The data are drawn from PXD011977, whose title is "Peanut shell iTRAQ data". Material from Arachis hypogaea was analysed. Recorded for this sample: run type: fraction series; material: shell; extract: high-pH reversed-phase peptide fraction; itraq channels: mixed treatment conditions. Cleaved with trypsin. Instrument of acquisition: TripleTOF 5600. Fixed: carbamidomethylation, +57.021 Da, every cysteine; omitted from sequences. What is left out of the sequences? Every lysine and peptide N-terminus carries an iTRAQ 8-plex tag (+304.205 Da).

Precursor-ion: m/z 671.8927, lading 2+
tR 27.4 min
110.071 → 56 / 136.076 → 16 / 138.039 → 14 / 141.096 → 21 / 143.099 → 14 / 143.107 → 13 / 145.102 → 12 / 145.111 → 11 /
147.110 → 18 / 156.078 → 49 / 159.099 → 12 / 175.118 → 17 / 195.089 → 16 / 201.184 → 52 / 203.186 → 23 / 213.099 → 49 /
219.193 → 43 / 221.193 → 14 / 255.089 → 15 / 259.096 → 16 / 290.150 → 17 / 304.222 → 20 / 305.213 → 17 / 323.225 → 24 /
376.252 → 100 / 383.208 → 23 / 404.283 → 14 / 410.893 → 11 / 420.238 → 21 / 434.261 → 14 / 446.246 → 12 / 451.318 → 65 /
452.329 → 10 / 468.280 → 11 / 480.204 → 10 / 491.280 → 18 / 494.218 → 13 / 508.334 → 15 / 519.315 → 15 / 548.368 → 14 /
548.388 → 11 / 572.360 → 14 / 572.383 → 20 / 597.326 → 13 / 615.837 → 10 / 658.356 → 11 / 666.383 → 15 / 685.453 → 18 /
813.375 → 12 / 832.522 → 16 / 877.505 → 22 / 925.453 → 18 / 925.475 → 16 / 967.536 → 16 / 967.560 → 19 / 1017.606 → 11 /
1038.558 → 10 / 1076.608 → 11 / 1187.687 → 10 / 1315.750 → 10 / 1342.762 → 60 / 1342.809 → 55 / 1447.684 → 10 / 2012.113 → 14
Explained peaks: {"y1": 156.078, "y2": 213.099, "y4": 383.208, "y9": 967.536, "b1": 376.252, "b3": 572.360, "b4": 685.453, "b5": 832.522, "b7": 1017.606, "b9": 1187.687, "y2-H2O": 195.089, "Imm-H": 110.071, "intact tag": 305.213}
Hits:
- APVLFQGIGH 99%
PTMs: only the fixed ones
Error: -0.2 ppm
Explained intensity: 29%
Bonds covered: 8 of 9
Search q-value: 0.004
Source protein: Dolichyl-diphosphooligosaccharide--protein glycosyltransferase 48 kDa subunit (Ahy_B03g068147, A0A445A8R7)
Neutral mass: 1341.771 Da
Cleavage: one end was not made by the enzyme
Stretches of unproven order: P2-V3